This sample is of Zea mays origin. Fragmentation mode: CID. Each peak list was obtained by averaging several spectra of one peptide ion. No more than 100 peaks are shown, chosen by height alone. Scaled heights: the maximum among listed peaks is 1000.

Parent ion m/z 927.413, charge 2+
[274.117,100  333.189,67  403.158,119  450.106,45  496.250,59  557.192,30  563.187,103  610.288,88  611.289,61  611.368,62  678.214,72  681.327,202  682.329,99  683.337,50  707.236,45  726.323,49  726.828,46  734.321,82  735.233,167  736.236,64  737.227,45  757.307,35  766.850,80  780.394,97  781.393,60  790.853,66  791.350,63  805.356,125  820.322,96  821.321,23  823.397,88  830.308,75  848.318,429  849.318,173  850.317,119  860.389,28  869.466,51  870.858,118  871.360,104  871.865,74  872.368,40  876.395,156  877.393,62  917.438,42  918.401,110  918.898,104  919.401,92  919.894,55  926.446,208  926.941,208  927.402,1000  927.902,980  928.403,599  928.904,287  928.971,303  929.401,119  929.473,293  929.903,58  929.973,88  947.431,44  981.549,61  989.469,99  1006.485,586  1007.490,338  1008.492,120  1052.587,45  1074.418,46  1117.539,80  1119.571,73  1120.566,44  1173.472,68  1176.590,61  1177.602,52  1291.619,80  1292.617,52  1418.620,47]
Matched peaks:
  333.189 y(2)
  496.250 y(3)
  610.288 y(4)
  681.327 y(5)
  780.394 y(6)
  1006.485 y(8)
  1119.571 y(9)
  1176.590 y(10)
  1291.619 y(11)
  726.323 y(12) 2+
  790.853 y(13) 2+
  870.858 y(14) 2+
  274.117 b(2)
  403.158 b(3)
  563.187 b(4)
  678.214 b(5)
  735.233 b(6)
  848.318 b(7)
  1074.418 b(9)
  1173.472 b(10)
  989.469 y(8)-NH3
  830.308 b(7)-H2O
  707.236 a(6)
  820.322 a(7)
  918.401 parent-H2O 2+
  927.402 parent 2+
  450.106 internal-C[+57.0215]EC[+57.0215]
  611.289 y(4) 13C
  682.329 y(5) 13C
  683.337 y(5) 13C2
  726.828 y(12) 2+ 13C
  736.236 b(6) 13C
  737.227 b(6) 13C2
  781.393 y(6) 13C
  791.350 y(13) 2+ 13C
  821.321 a(7) 13C
  849.318 b(7) 13C
  850.317 b(7) 13C2
  871.360 y(14) 2+ 13C
  871.865 y(14) 2+ 13C2
  872.368 y(14) 2+ 13C3
  918.898 parent-H2O 2+ 13C
  919.401 parent-H2O 2+ 13C2
  919.894 parent-H2O 2+ 13C3
  927.902 parent 2+ 13C
  928.403 parent 2+ 13C2
  928.904 parent 2+ 13C3
  1007.490 y(8) 13C
  1008.492 y(8) 13C2
  1120.566 y(9) 13C
  1177.602 y(10) 13C
  1292.617 y(11) 13C
Potential peptides:
1) IC[+57.0215]EC[+57.0215]N[+0.9840]GLPEVANYWK (99%)
Modifications: carbamidomethylation on C2, carbamidomethylation on C4 and deamidation on N5
Molecular formula: C81H120N20O26S2
Calculated mass: 1852.8124 Da
Intensity explained: 77%
Bonds covered: 12 of 14
Order not shown by the fragments: P8-E9, W14-K15